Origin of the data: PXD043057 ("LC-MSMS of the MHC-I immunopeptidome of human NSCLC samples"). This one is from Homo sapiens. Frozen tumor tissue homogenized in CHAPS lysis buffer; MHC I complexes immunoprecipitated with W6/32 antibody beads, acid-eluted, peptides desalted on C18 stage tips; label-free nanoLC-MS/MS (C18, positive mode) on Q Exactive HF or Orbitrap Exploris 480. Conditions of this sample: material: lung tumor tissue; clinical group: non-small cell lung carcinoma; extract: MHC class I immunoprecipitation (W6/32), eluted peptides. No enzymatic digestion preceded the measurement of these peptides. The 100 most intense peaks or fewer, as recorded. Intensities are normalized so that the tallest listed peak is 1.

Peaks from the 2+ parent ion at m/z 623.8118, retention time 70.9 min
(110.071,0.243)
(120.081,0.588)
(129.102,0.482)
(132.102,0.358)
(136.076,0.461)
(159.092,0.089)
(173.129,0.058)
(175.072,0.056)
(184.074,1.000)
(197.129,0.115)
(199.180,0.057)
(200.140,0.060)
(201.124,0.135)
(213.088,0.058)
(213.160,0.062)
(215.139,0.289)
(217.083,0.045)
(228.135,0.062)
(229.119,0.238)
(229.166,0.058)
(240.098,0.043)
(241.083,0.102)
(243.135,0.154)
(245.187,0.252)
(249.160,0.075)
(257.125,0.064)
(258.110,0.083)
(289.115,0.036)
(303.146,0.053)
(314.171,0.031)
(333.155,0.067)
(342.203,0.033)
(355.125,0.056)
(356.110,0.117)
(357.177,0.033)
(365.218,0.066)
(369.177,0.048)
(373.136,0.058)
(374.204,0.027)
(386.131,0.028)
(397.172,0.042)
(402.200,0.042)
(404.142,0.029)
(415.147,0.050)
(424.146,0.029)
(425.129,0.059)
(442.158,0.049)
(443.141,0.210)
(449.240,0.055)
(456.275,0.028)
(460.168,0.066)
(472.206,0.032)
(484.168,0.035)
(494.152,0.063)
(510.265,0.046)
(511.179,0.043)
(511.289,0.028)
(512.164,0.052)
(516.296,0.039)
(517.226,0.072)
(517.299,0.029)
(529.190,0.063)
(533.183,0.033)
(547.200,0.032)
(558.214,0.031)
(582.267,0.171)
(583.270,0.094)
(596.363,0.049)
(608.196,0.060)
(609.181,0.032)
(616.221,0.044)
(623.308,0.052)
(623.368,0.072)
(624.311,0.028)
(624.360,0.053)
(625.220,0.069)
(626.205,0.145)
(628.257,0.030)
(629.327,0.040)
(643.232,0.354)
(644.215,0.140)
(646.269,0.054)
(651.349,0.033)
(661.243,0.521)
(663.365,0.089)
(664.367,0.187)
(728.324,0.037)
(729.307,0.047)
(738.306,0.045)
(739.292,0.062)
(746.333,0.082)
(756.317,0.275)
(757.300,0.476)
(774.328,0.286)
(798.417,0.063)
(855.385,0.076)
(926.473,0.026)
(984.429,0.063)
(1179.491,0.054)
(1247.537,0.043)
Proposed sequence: QEDSSNIVELL (near certain, 99%)
Backbone bonds with an ion: 8 of 10
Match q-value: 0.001
Source protein: Integrin beta-4 (ITGB4, P16144)
Residues: 349-359
Taxon: Homo sapiens
Observed mass: 1245.609 Da
Residues whose order the peaks leave open: Q1-E2, V8-E9
Fragment matches: 661.243 [b6], 757.300 [b7-NH3], 132.102 [y1], 643.232 [b6-H2O], 774.328 [b7], 756.317 [b7-H2O], 245.187 [y2], 443.141 [b4-NH3], 644.215 [b6-NH3], 356.110 [b3-NH3], 241.083 [b2-NH3], 258.110 [b2], 746.333 [a7], 855.385 [b8-H2O], 460.168 [b4], 984.429 [b9-H2O], 529.190 [b5-H2O], 373.136 [b3], 355.125 [b3-H2O], 442.158 [b4-H2O], 240.098 [b2-H2O], 402.200 [int SSNI], 289.115 [int SSN], 342.203 [int IVE], 547.200 [b5], 404.142 [int DSSN]